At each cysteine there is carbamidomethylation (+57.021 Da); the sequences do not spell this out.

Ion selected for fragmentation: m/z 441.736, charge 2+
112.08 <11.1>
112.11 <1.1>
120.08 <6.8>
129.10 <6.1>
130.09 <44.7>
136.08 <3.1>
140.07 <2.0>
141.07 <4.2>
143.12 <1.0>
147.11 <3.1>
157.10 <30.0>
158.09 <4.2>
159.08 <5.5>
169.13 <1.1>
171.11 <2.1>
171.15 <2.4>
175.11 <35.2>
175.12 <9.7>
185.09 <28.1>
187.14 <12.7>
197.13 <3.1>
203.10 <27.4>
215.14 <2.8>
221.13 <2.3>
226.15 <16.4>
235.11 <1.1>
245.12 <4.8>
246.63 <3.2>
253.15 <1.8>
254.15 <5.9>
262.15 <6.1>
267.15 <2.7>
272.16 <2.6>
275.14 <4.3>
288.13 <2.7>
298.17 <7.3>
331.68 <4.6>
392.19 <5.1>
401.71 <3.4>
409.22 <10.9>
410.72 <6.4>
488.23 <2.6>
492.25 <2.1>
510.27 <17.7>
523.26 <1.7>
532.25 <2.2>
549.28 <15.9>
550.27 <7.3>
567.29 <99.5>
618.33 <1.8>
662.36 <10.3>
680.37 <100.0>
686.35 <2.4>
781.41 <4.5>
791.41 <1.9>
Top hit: TTLGTFSR
Confidence in the match: very high, 99%
Organism: Homo sapiens; Neutral mass: 881.457 Da; Residues whose order the peaks leave open: none
Annotation: F immonium at 120.08, internal GT-H2O at 141.07, internal LG-CO at 143.12, y1-NH3 at 158.09, internal GT at 159.08, internal LG at 171.11, a2 at 175.11, y1 at 175.12, b2-H2O at 185.09, internal TL-CO at 187.14, internal TL-H2O at 197.13, b2 at 203.10, internal TL at 215.14, internal FS at 235.11, y2-NH3 at 245.12, y4-H2O^2 at 246.63, internal TLG-H2O at 254.15, y2 at 262.15, internal TLG at 272.16, y5-H2O^2 at 275.14, b3-H2O at 298.17, y6-H2O^2 at 331.68, y3-NH3 at 392.19, y3 at 409.22, y4-H2O at 492.25, y4 at 510.27, y5-H2O at 549.28, y5 at 567.29, y6-H2O at 662.36, y6 at 680.37, y7 at 781.41

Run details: Source species: Homo sapiens. The method of fragmentation was HCD.